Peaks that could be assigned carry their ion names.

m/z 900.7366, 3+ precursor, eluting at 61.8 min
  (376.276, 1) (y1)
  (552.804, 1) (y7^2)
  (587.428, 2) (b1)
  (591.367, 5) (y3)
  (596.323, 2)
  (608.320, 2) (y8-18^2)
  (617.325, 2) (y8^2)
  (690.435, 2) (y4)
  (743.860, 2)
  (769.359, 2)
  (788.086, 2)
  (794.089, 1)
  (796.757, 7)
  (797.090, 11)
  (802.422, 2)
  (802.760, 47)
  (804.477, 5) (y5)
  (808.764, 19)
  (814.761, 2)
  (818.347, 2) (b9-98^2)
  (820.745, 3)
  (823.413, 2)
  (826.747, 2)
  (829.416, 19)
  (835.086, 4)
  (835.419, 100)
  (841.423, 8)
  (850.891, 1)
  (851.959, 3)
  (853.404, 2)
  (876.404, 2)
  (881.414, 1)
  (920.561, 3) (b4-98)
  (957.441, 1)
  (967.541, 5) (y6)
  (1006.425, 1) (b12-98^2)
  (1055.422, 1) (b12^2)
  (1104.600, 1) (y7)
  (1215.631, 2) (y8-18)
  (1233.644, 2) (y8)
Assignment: [TMT6plex]-K[TMT6plex]S[Phospho]YTS[Phospho]S[Phospho]DEHYNVNTK[TMT6plex] [55%]; or [TMT6plex]-K[TMT6plex]SYT[Phospho]S[Phospho]S[Phospho]DEHYNVNTK[TMT6plex] [20%]; or anything else [25%]
Precursor neutral mass: 2699.188 Da

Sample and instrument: This one is from Plasmodium falciparum 3D7. Sample details: strain: 3D7 DiCre PP7-HA:loxP; material: schizonts (saponin-lysed parasite pellet); medium: RPMI 1640 with Albumax II in human erythrocytes; extract: SMOAC phosphopeptide enrichment, basic reversed-phase fractionation; tmt channels: vehicle (DMSO) vs rapamycin-induced PP7 disruption, 5 each; fraction: fraction 4. Proteins were subjected to digestion with trypsin. Instrument = Orbitrap Eclipse; fragmentation = CID.